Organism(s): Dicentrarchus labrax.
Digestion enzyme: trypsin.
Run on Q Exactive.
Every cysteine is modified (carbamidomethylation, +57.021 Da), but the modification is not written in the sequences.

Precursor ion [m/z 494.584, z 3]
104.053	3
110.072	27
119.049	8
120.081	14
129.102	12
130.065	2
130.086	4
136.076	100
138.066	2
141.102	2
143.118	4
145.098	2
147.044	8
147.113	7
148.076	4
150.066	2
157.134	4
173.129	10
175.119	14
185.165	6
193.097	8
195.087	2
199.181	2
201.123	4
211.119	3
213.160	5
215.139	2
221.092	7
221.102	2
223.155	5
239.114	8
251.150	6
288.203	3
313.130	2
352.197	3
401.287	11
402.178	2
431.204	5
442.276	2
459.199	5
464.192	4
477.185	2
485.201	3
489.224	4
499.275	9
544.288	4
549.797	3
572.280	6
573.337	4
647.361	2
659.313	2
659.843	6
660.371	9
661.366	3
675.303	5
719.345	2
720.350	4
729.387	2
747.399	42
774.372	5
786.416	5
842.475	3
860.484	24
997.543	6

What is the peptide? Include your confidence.
YGYTHLSSGDLLR - 0.99

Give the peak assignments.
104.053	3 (unknown)
110.072	27 (immonium H)
119.049	8 (unknown)
120.081	14 (unknown)
129.102	12 (unknown)
130.065	2 (unknown)
130.086	4 (unknown)
136.076	100 (immonium Y)
138.066	2 (unknown)
141.102	2 (unknown)
143.118	4 (unknown)
145.098	2 (unknown)
147.044	8 (unknown)
147.113	7 (unknown)
148.076	4 (unknown)
150.066	2 (unknown)
157.134	4 (unknown)
173.129	10 (int LS-CO)
175.119	14 (y1)
185.165	6 (unknown)
193.097	8 (a2)
195.087	2 (unknown)
199.181	2 (unknown)
201.123	4 (int LS)
211.119	3 (int TH-CO)
213.160	5 (unknown)
215.139	2 (unknown)
221.092	7 (b2)
221.102	2 (int TH-H2O)
223.155	5 (int HL-CO)
239.114	8 (int TH)
251.150	6 (int HL)
288.203	3 (y2)
313.130	2 (unknown)
352.197	3 (int THL)
401.287	11 (y3)
402.178	2 (int YTH)
431.204	5 (unknown)
442.276	2 (unknown)
459.199	5 (int GYTH)
464.192	4 (unknown)
477.185	2 (unknown)
485.201	3 (b4)
489.224	4 (unknown)
499.275	9 (y9^2)
544.288	4 (unknown)
549.797	3 (y10^2)
572.280	6 (unknown)
573.337	4 (y5)
647.361	2 (unknown)
659.313	2 (unknown)
659.843	6 (y12^2)
660.371	9 (y6)
661.366	3 (unknown)
675.303	5 (unknown)
719.345	2 (unknown)
720.350	4 (unknown)
729.387	2 (y7-H2O)
747.399	42 (y7)
774.372	5 (unknown)
786.416	5 (unknown)
842.475	3 (y8-H2O)
860.484	24 (y8)
997.543	6 (y9)

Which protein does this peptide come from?
Adenylate kinase isoenzyme 1 (AK1, A0A8C4DBM1), residues 51 to 63.

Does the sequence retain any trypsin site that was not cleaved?
No site was missed.